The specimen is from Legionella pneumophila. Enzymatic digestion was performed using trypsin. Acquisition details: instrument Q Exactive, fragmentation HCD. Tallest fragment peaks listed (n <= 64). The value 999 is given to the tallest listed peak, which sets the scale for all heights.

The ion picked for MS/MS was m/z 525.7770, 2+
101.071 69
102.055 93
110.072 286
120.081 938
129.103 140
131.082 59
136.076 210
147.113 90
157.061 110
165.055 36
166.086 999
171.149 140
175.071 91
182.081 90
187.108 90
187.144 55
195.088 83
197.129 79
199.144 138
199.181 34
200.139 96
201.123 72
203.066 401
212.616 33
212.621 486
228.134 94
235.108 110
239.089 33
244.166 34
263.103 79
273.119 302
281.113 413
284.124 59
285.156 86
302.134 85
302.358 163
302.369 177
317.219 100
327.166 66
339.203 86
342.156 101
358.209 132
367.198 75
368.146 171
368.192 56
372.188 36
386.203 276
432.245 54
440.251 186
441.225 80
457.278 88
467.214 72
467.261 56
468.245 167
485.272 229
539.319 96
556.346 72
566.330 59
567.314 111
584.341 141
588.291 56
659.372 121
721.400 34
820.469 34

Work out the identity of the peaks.
166.086 (y1+), 281.113 (y2+), 368.146 (y3+), 467.214 (y4+), 273.119 (b3+), 386.203 (b4+), 485.272 (b5+), 584.341 (b6+), 263.103 (y2-H2O+), 368.192 (b4-H2O+), 467.261 (b5-H2O+), 468.245 (b5-NH3+), 566.330 (b6-H2O+), 567.314 (b6-NH3+), 131.082 (a2+), 358.209 (a4+), 457.278 (a5+), 556.346 (a6+), 171.149 (int(VV-CO)), 175.071 (int(SD-CO)), 187.108 (int(VS)), 199.144 (int(VV)), 200.139 (int(NL-CO)), 203.066 (int(SD)), 228.134 (int(NL)), 284.124 (int(VSD-H2O)), 285.156 (int(GNL)), 302.134 (int(VSD)), 120.081 (immonium F)

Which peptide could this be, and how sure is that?
  TGNLVVVSDF | confident